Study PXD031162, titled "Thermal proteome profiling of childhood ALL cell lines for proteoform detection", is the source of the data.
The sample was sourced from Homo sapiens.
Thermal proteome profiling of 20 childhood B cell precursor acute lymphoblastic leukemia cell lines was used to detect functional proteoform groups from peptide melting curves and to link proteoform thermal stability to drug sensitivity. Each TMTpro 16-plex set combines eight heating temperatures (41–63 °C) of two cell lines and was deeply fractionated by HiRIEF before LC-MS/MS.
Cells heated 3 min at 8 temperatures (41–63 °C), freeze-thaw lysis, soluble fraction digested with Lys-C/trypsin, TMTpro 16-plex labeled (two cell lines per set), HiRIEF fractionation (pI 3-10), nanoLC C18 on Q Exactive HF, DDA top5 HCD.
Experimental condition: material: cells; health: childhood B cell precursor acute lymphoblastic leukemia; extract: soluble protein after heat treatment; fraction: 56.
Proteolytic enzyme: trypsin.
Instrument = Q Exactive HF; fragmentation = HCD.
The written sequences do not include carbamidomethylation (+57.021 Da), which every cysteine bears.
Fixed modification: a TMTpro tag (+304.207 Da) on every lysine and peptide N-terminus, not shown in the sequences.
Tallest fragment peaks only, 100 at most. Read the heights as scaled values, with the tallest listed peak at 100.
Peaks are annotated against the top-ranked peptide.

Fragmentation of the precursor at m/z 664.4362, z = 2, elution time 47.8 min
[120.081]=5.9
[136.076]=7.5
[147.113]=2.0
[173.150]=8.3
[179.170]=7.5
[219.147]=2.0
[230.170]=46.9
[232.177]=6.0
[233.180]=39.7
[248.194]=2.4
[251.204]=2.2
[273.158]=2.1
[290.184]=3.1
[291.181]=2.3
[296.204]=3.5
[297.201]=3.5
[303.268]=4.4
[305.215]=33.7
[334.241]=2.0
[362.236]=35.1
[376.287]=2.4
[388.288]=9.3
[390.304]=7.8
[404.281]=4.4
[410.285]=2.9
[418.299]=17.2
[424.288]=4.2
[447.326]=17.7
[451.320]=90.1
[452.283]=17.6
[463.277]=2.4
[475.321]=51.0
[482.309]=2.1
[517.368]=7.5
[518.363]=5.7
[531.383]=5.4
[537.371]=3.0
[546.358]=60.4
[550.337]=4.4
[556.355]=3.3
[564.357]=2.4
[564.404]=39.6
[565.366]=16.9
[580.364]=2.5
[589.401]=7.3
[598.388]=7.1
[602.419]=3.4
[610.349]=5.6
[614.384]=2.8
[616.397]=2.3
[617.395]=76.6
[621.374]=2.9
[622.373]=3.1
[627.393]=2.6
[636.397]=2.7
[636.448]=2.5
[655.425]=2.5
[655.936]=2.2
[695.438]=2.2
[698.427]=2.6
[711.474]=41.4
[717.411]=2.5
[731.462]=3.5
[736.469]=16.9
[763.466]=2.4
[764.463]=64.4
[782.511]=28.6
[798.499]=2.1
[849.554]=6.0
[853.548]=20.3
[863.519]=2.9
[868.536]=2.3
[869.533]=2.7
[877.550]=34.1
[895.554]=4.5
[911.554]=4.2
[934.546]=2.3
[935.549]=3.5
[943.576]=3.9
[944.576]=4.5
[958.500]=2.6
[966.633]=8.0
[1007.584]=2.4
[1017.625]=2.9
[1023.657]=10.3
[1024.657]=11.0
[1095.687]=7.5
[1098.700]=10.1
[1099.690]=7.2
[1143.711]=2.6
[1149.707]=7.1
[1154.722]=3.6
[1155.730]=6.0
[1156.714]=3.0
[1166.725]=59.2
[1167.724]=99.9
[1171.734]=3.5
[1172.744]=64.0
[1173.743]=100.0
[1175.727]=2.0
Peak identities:
451.32  y1
564.40  y2
711.47  y3
782.51  y4
853.55  y5
966.63  y6
362.24  b1
475.32  b2
546.36  b3
617.40  b4
764.46  b5
877.55  b6
334.24  a1
447.33  a2
518.36  a3
589.40  a4
736.47  a5
849.55  a6
655.43  precursor-H2O²⁺
120.08  imm. F
305.22  whole tag
Peptide call: GLAAFLK
Estimated confidence: 99%
Mods: only the fixed ones
Molecular formula: C51[13C]14H108N10[15N]4O14
Mass error: +4.4 ppm
Explained intensity: 46%